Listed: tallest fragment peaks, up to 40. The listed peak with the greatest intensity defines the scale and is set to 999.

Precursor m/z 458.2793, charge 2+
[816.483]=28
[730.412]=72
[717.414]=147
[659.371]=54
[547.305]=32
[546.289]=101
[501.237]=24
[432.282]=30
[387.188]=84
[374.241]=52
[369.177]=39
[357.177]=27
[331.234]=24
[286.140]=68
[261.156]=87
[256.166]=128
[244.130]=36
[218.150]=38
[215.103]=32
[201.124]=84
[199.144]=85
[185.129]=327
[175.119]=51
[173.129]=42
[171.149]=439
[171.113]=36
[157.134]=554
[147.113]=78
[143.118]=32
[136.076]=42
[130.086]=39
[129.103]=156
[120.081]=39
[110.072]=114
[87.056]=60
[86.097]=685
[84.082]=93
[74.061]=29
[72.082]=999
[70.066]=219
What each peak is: {"y1 +K": 147.113, "y2 +A": 218.150, "y3 +I": 331.234, "y4 +T": 432.282, "y5 +D": 547.305, "y7 +GL": 717.414, "y8 +V": 816.483, "b2 +VV": 199.144, "b3 +G": 256.166, "y1-H2O": 129.103, "y1-NH3": 130.086, "y2-NH3": 201.124, "a2": 171.149, "internal-GL-CO": 143.118, "internal-IA-CO": 157.134, "internal-GL": 171.113, "internal-IA": 185.129, "internal-GLD": 286.140, "internal-GLDT": 387.188, "immonium V": 72.082, "immonium T": 74.061, "immonium K-NH3": 84.082, "immonium L/I": 86.097}
Suggested sequence: VVGLDTIAK
Confidence: 99%
Modifications: none | Mass error: +0.4 ppm | Taxon: Dicentrarchus labrax | Precursor neutral mass: 914.544 Da | Order not fixed by the main ion series: none

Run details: In terms of species, the sample is from Dicentrarchus labrax. European seabass juveniles were fed plant-based diets with four dietary methionine levels (0.77%, 1%, 1.36% and 1.66% w/w; 1% is the reference diet) for 85 days in triplicate tanks. Liver proteomes of three fish per tank (nine per diet) were compared by label-free shotgun proteomics to assess the hepatic response to methionine supplementation. For digestion, trypsin was used. The instrument was Q Exactive.